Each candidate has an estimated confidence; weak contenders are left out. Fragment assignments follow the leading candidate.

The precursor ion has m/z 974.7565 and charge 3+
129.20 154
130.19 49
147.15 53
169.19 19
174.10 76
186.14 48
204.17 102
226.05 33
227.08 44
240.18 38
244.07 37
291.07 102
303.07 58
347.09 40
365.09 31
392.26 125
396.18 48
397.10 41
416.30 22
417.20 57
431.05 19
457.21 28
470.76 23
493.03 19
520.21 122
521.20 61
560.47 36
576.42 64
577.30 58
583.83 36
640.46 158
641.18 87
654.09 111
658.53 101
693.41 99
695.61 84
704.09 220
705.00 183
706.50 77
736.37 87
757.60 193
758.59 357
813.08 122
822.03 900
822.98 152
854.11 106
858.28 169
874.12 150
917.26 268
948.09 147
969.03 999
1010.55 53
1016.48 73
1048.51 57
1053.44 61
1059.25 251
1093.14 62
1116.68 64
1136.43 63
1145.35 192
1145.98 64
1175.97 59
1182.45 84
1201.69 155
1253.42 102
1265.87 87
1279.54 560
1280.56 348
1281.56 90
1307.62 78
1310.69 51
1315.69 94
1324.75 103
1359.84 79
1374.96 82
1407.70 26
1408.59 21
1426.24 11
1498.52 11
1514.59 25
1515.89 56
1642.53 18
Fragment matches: 204.17 is y2+ | 291.07 is y3+ | 392.26 is y4+ | 736.37 is y7+ | 1053.44 is y10+ | 1182.45 is y11+ | 1279.54 is y12+ | 640.46 is y12++ | 1407.70 is y13+ | 704.09 is y13++ | 1059.25 is y19++ | 706.50 is y19+++ | 1116.68 is y20++ | 1145.35 is y21++ | 1253.42 is y23++ | 874.12 is y24+++ | 1374.96 is y25++ | 1315.69 is b11+ | 658.53 is b11++ | 758.59 is b13++ | 822.03 is b14++ | 1265.87 is b22++ | 129.20 is y1-H2O+ | 186.14 is y2-H2O+ | 695.61 is y13-H2O++ | 1307.62 is b23-H2O++ | 1201.69 is b21++ or y22++ | 969.03 is prec-H2O+++ | 1280.56 is y12+ isotope | 1408.59 is y13+ isotope
ID: (carb)-MENCLGDSRHEAEKPETSENTETSGK [70%]; or something unlisted [30%]
Precursor neutral mass: 2921.248 Da

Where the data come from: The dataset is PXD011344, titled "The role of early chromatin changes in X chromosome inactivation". The sample is from Mus musculus. The digesting enzyme was trypsin. Instrument: Orbitrap Fusion; fragmentation: HCD. Fragment m/z values are accurate only to about 0.5.